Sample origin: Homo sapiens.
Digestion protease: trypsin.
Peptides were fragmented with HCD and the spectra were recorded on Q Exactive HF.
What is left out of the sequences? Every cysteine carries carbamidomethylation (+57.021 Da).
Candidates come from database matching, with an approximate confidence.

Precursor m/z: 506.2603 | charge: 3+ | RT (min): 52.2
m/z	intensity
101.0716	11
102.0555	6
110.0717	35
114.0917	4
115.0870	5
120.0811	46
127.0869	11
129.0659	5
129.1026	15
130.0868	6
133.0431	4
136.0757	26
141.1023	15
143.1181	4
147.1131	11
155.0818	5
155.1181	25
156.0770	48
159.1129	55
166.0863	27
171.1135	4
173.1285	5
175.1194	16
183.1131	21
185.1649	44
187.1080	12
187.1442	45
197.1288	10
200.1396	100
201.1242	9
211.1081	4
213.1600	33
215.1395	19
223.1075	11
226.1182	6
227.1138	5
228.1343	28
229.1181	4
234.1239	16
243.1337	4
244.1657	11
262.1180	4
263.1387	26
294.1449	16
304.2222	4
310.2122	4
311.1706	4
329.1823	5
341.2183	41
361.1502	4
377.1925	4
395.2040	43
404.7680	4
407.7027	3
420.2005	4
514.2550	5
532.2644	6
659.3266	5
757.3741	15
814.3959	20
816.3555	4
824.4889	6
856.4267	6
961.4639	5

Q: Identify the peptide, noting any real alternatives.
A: NITLNFGPQHPAAH (prob. 99%)

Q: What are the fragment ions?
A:
101.0716  imm(Q)
110.0717  imm(H)
120.0811  imm(F)
156.0770  y1
200.1396  a2
211.1081  b2-NH3
227.1138  y2
228.1343  b2
311.1706  b3-H2O
329.1823  b3
377.1925  y4-H2O
395.2040  y4
407.7027  y8 2+
420.2005  int GPQH
532.2644  y5
757.3741  y7
814.3959  y8
961.4639  y9